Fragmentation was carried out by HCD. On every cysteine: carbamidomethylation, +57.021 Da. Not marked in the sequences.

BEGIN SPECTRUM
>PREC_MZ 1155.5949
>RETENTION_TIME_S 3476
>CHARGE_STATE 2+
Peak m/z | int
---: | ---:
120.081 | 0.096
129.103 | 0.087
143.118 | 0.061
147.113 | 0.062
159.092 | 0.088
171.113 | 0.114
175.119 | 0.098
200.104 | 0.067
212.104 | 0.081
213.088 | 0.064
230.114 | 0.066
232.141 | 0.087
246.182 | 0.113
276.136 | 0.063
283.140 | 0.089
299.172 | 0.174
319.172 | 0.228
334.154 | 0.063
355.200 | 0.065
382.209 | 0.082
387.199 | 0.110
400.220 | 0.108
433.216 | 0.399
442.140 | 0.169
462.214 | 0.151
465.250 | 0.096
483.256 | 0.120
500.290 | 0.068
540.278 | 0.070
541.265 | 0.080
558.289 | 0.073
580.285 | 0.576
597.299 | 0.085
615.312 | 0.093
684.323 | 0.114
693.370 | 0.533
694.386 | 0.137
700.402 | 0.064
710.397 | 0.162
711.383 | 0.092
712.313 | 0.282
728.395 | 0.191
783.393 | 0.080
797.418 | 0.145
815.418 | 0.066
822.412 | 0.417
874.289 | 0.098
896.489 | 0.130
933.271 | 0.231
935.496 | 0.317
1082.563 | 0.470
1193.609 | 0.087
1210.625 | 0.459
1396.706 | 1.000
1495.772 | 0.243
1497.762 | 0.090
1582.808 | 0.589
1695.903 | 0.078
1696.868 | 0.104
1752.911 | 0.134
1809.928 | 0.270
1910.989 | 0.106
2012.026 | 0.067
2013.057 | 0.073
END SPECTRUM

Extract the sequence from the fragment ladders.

The uncharged mass of the precursor at m/z 1155.5949 (2+) is 2309.175 Da.

Reading the y ions from the C-terminus, with water plus a proton (19.018) as the start:
y1 175.119: +156.101 = R
y2 232.141: +57.022 = G
y3 319.172: +87.031 = S
y4 433.216: +114.044 = N
y5 580.285: +147.069 = F
y6 693.370: +113.085 = L/I
y7 822.412: +129.042 = E
y8 935.496: +113.084 = L/I
y9 1082.563: +147.067 = F
y10 1210.625: +128.062 = Q
y11 1396.706: +186.081 = W
y12 1495.772: +99.066 = V
y13 1582.808: +87.036 = S
y14 1695.903: +113.095 = L/I
y15 1752.911: +57.008 = G
y16 1809.928: +57.017 = G
y17 1910.989: +101.061 = T
y18 2012.026: +101.037 = T
Last y ion to whole peptide (MH+): 298.16 = an open gap

Series: b; read from: N-terminus; start: a proton (1.007):
b2 171.113: +170.106 = a gap that may be A + V, or G + L/I (this step gives no order)
b3 299.172: +128.059 = Q
b4 400.220: +101.048 = T
b6 558.289: +158.069 = a gap that may be A + S, or G + T (this step gives no order)
b7 615.312: +57.023 = G
b8 728.395: +113.083 = L/I

The steps fix (170.106 Da)QTTGGLSVWQFLELFNSGR, where a mass stands for residues that they leave open. Read L as L or I.

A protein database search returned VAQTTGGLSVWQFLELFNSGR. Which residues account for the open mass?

- VA: calculated 170.106, observed 170.106
Calculated mass 2309.180 Da; observed 2309.175 Da.

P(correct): 99%
Peak labels: 120.081 -> imm. F, 143.118 -> a(2), 159.092 -> imm. W, 171.113 -> b(2), 175.119 -> y(1), 200.104 -> internal-AQ, 212.104 -> internal-QT-H2O, 230.114 -> internal-QT, 232.141 -> y(2), 276.136 -> internal-QF, 299.172 -> b(3), 319.172 -> y(3), 382.209 -> b(4)-H2O, 400.220 -> b(4), 433.216 -> y(4), 462.214 -> internal-WQF, 483.256 -> b(5)-H2O, 540.278 -> b(6)-H2O, 541.265 -> b(6)-NH3, 558.289 -> b(6), 580.285 -> y(5), 597.299 -> b(7)-H2O, 615.312 -> b(7), 693.370 -> y(6), 700.402 -> a(8), 728.395 -> b(8), 783.393 -> y(13)-NH3²⁺, 797.418 -> b(9)-H2O, 822.412 -> y(7), 896.489 -> b(10)-H2O, 935.496 -> y(8), 1082.563 -> y(9), 1210.625 -> y(10), 1396.706 -> y(11), 1495.772 -> y(12), 1582.808 -> y(13), 1695.903 -> y(14), 1752.911 -> y(15), 1809.928 -> y(16), 1910.989 -> y(17), 2012.026 -> y(18)